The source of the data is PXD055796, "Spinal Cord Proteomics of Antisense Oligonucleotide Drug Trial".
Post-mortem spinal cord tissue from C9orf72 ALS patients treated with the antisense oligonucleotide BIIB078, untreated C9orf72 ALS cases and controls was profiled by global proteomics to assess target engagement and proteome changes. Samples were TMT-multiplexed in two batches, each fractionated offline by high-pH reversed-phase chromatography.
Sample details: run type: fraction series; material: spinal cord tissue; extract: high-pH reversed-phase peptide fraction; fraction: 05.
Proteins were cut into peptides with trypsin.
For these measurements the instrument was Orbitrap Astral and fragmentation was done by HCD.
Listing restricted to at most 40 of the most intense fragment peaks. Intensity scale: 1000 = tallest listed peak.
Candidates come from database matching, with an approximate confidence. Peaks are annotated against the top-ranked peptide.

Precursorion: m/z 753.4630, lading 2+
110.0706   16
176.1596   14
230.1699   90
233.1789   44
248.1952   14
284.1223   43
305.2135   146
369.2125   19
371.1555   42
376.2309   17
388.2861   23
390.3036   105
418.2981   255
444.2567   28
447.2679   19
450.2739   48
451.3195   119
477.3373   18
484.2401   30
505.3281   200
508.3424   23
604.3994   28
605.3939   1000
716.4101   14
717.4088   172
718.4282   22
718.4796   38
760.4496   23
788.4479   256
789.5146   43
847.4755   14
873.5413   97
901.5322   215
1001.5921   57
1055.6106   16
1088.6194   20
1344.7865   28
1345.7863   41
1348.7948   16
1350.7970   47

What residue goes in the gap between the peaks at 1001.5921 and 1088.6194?
The gap amounts to 87.0273; the matching residue is serine (S) at residue mass 87.0320.

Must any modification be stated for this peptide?
Yes, it has a TMTpro tag on the N-terminus and a TMTpro tag on K9.

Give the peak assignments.
- 451.32: y1
- 508.34: y2
- 605.39: y3
- 718.48: y4
- 789.51: y5
- 1001.59: y7
- 1088.62: y8
- 418.30: b1
- 505.33: b2
- 717.41: b4
- 788.45: b5
- 901.53: b6
- 1055.61: b8
- 444.26: y6-NH3++
- 390.30: a1
- 477.34: a2
- 760.45: a5
- 873.54: a6
- 284.12: PDA internal
- 371.16: SPDA internal
- 305.21: intact tag

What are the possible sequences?
[TMTpro]-LSPDAIPGK[TMTpro] - 0.99